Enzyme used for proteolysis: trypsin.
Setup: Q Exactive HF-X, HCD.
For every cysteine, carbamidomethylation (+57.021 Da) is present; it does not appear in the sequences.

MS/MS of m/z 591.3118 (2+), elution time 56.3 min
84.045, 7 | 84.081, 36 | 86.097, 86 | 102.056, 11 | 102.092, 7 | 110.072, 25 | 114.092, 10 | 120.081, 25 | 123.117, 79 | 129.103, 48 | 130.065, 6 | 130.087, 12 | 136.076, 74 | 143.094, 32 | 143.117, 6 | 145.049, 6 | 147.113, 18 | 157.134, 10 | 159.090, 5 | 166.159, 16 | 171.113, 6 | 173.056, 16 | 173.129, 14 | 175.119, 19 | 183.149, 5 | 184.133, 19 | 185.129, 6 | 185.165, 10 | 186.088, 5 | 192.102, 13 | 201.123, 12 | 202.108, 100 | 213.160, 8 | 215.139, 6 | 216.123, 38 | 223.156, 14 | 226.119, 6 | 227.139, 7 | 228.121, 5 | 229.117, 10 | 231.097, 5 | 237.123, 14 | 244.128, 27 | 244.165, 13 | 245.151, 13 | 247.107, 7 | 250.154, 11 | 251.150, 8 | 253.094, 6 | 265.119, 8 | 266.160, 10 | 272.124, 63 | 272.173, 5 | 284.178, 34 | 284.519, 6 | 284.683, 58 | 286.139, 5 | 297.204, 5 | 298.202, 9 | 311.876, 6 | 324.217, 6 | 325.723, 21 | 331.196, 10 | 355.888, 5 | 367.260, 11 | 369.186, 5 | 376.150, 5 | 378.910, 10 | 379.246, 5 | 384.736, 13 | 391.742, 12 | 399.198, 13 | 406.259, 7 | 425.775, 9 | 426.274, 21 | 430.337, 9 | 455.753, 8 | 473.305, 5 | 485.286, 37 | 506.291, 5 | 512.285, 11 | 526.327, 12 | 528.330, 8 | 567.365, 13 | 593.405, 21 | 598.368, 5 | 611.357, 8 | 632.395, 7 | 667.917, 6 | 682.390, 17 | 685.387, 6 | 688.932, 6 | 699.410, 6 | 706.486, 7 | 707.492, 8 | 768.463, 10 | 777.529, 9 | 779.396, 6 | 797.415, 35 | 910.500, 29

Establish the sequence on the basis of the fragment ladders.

Precursor record: m/z 591.3118 | charge 2+ | neutral mass 1180.609 Da.

The y ladder begins at 19.018 (water plus a proton) and is read from the C-terminus:
y1 147.113: +128.095 = K
y3 399.198: +252.085 = maybe D + H; order not shown
y4 512.285: +113.087 = L/I
y5 611.357: +99.072 = V
y6 682.390: +71.033 = A
y7 797.415: +115.025 = D
y8 910.500: +113.085 = L/I
Beyond the last y ion, up to the whole peptide (MH+): 271.12 = maybe D + R; order not shown

With a proton (1.007) as the starting point, the b ladder from the N-terminus reads:
b2 173.056: +172.049 = maybe D + G; order not shown
b3 272.124: +99.068 = V

From these steps alone: <172.049>VLDAVL<252.085>K. I and L are not distinguished.

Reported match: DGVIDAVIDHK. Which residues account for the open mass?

DG accounts for the 172.049 gap (calc. 172.048).
DH accounts for the 252.085 gap (calc. 252.086).
Its calculated mass is 1180.609 Da, and the precursor gives 1180.609.

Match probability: 99%
Fragment assignments: 147.113 -> y1 +K, 399.198 -> y3 +DH, 512.285 -> y4 +I, 611.357 -> y5 +V, 682.390 -> y6 +A, 797.415 -> y7 +D, 910.500 -> y8 +I, 455.753 -> y8^2+, 173.056 -> b2 +DG, 272.124 -> b3 +V, 129.103 -> y1-H2O, 130.087 -> y1-NH3, 266.160 -> y2-H2O, 244.128 -> a3, 286.139 -> internal DAV, 84.081 -> imm. K-NH3, 86.097 -> imm. L/I, 110.072 -> imm. H